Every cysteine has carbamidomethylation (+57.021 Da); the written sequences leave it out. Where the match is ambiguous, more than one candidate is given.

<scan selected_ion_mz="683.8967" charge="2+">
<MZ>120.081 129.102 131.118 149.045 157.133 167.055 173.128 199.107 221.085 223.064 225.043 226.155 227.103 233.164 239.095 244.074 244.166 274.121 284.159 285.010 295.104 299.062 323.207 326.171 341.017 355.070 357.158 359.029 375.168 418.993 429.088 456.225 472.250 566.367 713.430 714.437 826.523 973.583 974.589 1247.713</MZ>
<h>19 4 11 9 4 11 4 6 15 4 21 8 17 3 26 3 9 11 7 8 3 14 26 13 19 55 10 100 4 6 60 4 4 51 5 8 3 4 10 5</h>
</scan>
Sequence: LAVQAWLLPEAR [60%]; alternatively another sequence or form [40%]
Identified fragments: y4 472.250 | b9-H2O 974.589 | a2 157.133

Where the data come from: Digestion was done with trypsin. Acquisition instrument: Orbitrap Fusion. Fragment peaks have been charge-reduced to 1+ wherever their charge could be determined.